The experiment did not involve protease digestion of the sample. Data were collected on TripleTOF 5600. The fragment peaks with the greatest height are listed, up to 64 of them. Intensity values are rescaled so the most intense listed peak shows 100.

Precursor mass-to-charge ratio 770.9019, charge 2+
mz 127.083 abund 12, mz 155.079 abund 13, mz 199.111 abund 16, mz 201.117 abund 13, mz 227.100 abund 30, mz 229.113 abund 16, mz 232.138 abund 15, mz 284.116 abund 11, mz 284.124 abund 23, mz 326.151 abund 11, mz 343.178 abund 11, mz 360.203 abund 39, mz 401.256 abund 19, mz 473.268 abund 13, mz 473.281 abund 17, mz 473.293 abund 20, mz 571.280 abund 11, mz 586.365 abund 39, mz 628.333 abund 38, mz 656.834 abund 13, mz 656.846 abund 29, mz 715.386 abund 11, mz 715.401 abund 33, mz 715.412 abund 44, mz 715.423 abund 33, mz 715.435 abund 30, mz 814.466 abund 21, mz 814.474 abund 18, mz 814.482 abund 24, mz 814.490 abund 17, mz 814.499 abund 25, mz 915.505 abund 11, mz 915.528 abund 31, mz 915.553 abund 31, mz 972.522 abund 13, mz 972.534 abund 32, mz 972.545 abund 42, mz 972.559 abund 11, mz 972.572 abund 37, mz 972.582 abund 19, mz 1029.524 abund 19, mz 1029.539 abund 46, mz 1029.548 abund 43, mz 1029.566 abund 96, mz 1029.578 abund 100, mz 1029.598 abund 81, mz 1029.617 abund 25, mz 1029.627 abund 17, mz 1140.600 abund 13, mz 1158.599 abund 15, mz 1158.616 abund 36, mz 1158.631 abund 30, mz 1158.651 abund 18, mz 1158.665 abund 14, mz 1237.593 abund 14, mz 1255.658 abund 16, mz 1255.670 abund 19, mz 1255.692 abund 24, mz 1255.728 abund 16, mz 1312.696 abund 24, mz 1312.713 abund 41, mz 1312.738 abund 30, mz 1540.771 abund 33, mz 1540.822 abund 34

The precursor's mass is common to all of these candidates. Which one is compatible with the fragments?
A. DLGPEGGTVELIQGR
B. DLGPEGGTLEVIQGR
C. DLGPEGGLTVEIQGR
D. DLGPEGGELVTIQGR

A fits best.

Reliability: 99%
Ion assignments:
ion	m/z
y10	1029.566
y6	715.412
y9	972.545
y5	586.365
y3	360.203
y12^2	628.333
y11	1158.616
y8	915.528
y13^2	656.846
y13	1312.696
y7	814.482
GPE internal	284.124
y12	1255.670
y4	473.281
y2	232.138
y11-18	1140.600
y3-17	343.178